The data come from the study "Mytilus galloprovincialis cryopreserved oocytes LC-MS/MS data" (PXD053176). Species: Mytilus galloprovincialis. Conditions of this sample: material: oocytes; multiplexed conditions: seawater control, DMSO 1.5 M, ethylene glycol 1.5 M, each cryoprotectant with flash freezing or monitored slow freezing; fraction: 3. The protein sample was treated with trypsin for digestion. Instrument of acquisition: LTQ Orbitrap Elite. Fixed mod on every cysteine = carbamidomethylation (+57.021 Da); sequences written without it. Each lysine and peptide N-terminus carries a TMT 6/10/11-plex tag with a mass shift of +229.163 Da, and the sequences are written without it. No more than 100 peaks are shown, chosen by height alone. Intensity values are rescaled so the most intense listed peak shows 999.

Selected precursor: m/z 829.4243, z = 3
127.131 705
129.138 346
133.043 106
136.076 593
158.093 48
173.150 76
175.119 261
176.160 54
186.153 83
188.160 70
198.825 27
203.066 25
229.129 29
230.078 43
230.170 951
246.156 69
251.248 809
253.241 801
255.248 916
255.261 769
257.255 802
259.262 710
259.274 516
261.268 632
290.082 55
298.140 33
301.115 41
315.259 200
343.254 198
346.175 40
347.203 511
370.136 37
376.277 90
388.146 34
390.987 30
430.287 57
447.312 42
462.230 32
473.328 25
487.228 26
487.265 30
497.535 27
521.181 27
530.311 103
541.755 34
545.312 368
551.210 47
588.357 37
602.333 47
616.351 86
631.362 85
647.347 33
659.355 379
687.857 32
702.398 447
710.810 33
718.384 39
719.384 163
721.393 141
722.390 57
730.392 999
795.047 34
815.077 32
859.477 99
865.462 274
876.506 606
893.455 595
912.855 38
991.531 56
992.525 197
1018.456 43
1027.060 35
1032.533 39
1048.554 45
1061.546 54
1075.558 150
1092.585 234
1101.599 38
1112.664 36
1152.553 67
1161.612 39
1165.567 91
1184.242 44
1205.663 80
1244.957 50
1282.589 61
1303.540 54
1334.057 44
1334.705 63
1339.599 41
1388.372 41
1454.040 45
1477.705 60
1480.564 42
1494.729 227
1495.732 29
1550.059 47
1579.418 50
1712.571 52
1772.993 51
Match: LSDGGAYVCEITN[Deamidated]GKDTAR
Match probability: 0.98
Also possible: none
Formula: C99[13C]8H174N26[15N]2O37S; Monoisotopic mass: 2485.2524 Da; Error: -0.6 ppm; Share of listed intensity explained: 52%; Backbone bonds with an ion: 17 of 18; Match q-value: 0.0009; Organism: Mytilus galloprovincialis
Peak identities: 127.13 is reporter ion; 129.14 is reporter ion; 133.04 is C(cam) immonium; 136.08 is Y immonium; 158.09 is y1-NH3; 175.12 is y1; 229.13 is y2-NH3; 230.08 is DGG internal; 230.17 is whole tag; 246.16 is y2; 301.12 is DGGA internal; 315.26 is a1; 343.25 is b1; 347.20 is y3; 430.29 is b2; 462.23 is y4; 487.27 is y7-H2O++; 530.31 is N[Deamidated]GK internal; 545.31 is b3; 602.33 is b4; 631.36 is a5; 659.36 is b5; 702.40 is a6; 730.39 is b6; 859.48 is y6-NH3; 865.46 is a7; 876.51 is y6; 893.46 is b7; 991.53 is y7; 992.53 is b8; 1075.56 is y8-NH3; 1092.59 is y8; 1152.55 is b9; 1205.66 is y9; 1334.71 is y10; 1477.71 is b12-H2O; 1494.73 is y11; 1495.73 is y11 isotope